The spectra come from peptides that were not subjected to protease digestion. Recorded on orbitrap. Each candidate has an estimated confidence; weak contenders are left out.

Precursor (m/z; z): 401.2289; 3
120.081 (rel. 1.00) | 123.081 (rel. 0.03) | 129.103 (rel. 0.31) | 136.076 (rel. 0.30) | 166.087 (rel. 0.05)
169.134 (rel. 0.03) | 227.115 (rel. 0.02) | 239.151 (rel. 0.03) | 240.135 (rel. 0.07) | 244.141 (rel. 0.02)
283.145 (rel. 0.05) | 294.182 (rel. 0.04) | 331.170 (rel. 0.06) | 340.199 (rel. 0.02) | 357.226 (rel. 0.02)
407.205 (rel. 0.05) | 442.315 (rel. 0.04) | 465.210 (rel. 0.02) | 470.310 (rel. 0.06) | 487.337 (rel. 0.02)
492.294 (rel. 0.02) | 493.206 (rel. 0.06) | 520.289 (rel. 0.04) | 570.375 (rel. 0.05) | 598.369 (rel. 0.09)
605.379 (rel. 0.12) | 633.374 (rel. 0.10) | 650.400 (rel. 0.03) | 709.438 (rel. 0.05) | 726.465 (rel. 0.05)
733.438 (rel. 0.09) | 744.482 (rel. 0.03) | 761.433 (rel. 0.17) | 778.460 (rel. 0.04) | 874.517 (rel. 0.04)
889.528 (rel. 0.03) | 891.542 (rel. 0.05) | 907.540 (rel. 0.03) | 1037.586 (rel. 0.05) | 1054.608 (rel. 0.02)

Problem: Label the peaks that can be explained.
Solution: 166.087 = y1, 294.182 = y2, 891.542 = y7, 1054.608 = y8, 874.517 = y7-NH3, 1037.586 = y8-NH3, 283.145 = a2, 244.141 = int(SR), 357.226 = int(SRL), 407.205 = int(YSR), 470.310 = int(SRLL), 520.289 = int(YSRL), 120.081 = immonium F, 136.076 = immonium Y

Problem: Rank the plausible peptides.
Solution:
  FYSRLLQKF [99%]

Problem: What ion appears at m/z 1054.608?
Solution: That peak, m/z 1054.608, is y8: the last 8 residues (YSRLLQKF), charge 1+.

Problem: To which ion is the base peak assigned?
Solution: You are looking at immonium F at m/z 120.081, which corresponds to the immonium ion of phenylalanine.

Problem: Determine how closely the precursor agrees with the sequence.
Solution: With a calculated m/z of 401.2291, the error comes to -0.5 ppm.